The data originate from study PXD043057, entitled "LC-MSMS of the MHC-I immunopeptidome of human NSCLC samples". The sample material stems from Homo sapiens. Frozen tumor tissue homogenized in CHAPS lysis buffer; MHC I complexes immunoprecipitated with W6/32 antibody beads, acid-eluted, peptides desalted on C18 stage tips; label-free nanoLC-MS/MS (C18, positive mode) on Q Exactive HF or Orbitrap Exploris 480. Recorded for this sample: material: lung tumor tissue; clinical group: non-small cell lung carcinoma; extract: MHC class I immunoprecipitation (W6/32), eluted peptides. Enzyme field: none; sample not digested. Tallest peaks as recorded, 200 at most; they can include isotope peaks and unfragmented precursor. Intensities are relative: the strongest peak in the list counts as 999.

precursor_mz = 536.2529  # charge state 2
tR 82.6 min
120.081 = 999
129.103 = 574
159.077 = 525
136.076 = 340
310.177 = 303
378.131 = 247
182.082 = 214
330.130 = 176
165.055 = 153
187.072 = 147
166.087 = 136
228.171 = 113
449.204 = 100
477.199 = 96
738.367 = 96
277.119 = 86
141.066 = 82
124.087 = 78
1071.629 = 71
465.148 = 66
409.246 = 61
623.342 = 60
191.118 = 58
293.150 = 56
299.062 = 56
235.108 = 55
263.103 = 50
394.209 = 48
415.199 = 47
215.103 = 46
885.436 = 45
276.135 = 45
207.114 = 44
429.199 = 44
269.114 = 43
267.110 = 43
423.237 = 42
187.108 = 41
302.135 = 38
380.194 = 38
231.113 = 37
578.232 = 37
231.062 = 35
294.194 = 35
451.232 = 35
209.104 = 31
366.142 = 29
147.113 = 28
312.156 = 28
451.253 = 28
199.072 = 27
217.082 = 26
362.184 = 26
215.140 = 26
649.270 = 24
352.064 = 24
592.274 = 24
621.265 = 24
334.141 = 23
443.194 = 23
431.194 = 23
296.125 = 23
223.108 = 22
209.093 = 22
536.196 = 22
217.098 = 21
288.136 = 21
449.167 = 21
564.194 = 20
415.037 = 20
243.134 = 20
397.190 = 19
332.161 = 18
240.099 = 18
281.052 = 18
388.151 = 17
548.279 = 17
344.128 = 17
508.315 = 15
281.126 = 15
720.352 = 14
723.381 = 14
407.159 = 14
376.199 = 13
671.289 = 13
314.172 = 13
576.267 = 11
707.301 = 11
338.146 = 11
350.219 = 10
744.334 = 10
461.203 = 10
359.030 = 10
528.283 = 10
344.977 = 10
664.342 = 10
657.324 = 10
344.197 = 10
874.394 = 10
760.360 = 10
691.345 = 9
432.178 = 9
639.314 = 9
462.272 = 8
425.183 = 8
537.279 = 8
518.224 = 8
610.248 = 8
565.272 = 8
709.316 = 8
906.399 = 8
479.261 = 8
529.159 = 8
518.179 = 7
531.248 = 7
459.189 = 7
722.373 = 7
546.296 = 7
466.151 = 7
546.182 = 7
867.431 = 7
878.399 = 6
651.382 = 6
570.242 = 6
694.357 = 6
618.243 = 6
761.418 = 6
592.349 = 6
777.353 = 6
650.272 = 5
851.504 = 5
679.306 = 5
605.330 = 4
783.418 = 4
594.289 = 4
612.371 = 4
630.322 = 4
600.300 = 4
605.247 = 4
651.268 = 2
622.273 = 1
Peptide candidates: {"DAFDDVVKY": "99%"}
Mods: none | Formula: C49H70N10O17 | Theoretical neutral mass: 1070.4920 Da | Precursor mass error: -0.7 ppm | Intensity explained: 56% | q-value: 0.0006 | Protein match: Formin-like protein 2 (FMNL2, Q96PY5) | Residues: 949-957 | Species: Homo sapiens | Order not fixed by the main ion series: D1-A2
Ion assignments:
ion	m/z
y1+ +Y	182.08
y2+ +K	310.18
y3+ +V	409.25
y4+ +V	508.32
y5+ +D	623.34
y6+ +D	738.37
y7+ +F	885.44
b2+ +DA	187.07
b3+ +F	334.14
b4+ +D	449.17
b5+ +D	564.19
y2-NH3+	293.15
y5-H2O+	605.33
y6-H2O+	720.35
y7-H2O+	867.43
b5-H2O+	546.18
a2+	159.08
a5+	536.20
internal DV-CO	187.11
internal DV	215.10
internal VK	228.17
internal DD	231.06
internal FD-CO	235.11
internal FD	263.10
internal DVV	314.17
internal DDV	330.13
internal FDD	378.13
internal DDVV	429.20
internal FDDV	477.20
immonium F	120.08
immonium Y	136.08